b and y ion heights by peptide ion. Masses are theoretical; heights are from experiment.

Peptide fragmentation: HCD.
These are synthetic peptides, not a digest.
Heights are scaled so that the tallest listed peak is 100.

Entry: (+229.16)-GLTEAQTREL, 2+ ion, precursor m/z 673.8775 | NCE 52
- (132.102 12.00) y1
- (261.145 1.00) y2
- (287.192 68.99) b1
- (400.276 62.01) b2
- (417.246 9.00) y3
- (501.323 54.00) b3
- (518.293 8.00) y4
- (630.366 100.00) b4
- (646.352 3.00) y5
- (701.403 21.00) b5
- (717.389 9.00) y6
- (829.462 6.00) b6
- (846.432 2.00) y7
- (930.509 2.00) b7
- (947.479 5.00) y8

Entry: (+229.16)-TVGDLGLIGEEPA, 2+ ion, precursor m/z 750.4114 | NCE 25
- (187.108 100.00) y2
- (316.150 3.00) y3
- (502.214 2.00) y5
- (602.335 6.00) b4
- (615.298 4.00) y6
- (715.419 5.00) b5
- (772.440 14.00) b6
- (885.524 38.99) b7
- (998.608 27.00) b8
- (1055.630 4.00) b9
- (1184.672 9.00) b10
- (1313.715 35.01) b11

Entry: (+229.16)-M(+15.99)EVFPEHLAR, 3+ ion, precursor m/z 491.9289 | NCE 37
- (175.119 30.00) y1
- (246.156 15.00) y2
- (248.653 30.00) y4^2+
- (359.240 31.01) y3
- (361.701 31.01) y6^2+
- (377.206 21.00) b1
- (435.235 3.00) y7^2+
- (496.299 68.99) y4
- (506.248 87.99) b2
- (549.291 1.00) y9^2+
- (605.317 56.01) b3
- (625.342 38.99) y5
- (722.394 100.00) y6
- (752.385 20.00) b4
- (869.463 12.00) y7
- (968.531 1.00) y8
- (978.480 3.00) b6
- (1097.574 1.00) y9

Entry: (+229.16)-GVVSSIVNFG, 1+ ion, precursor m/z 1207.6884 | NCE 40
- (223.108 2.00) y2
- (287.192 68.99) b1
- (386.260 100.00) b2
- (485.328 56.98) b3
- (572.361 68.02) b4
- (659.393 60.99) b5
- (772.477 10.00) b6
- (871.545 3.00) b7
- (985.588 1.00) b8

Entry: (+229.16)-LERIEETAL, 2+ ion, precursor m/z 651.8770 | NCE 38
- (132.102 39.99) y1
- (203.139 33.01) y2
- (304.187 8.00) y3
- (343.254 23.00) b1
- (371.245 11.00) b4^2+
- (435.766 52.98) b5^2+
- (472.297 22.00) b2
- (500.287 73.00) b6^2+
- (550.811 75.00) b7^2+
- (586.330 100.00) b8^2+
- (831.457 16.00) y7
- (870.525 10.00) b5
- (960.500 13.00) y8
- (999.567 9.00) b6
- (1100.615 12.00) b7